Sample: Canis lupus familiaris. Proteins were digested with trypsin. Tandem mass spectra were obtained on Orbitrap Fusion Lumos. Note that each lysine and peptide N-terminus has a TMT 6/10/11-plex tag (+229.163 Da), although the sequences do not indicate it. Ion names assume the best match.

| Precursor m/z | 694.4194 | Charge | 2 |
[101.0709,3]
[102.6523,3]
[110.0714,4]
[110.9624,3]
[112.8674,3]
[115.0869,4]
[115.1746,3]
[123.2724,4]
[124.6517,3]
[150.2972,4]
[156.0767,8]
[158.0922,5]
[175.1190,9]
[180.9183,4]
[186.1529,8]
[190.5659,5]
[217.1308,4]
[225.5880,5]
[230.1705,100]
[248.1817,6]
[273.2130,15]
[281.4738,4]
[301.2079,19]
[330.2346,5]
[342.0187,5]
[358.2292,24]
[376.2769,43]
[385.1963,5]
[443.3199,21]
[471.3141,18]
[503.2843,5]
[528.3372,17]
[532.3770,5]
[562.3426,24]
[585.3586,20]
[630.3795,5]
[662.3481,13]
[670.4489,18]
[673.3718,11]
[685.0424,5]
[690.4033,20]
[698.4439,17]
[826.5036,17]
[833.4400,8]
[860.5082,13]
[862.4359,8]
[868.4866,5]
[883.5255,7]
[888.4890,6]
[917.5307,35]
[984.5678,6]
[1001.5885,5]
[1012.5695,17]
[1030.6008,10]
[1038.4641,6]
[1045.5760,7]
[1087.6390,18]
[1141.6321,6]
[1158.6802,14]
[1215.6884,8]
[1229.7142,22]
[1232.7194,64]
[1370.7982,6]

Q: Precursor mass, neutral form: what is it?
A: 1386.824 Da, obtained as 2 × (m/z − 1.00728).

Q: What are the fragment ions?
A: 230.1705 whole tag, 376.2769 y1, 917.5307 y7, 562.3426 y3, 358.2292 b2, 443.3199 a3, 585.3586 b5, 690.4033 y4, 301.2079 b1, 471.3141 b3, 1087.6390 y9, 670.4489 a6, 826.5036 b7, 698.4439 b6, 528.3372 b4, 1012.5695 b9, 273.2130 a1, 860.5082 y6, 673.3718 y4-NH3, 883.5255 b8, 984.5678 a9, 330.2346 a2, 101.0709 immonium Q

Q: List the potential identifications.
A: AGIGGIQGEK
Confidence: firm, 99%

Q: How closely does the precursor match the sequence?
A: The error is +0.4 ppm, given a calculated m/z of 694.4191.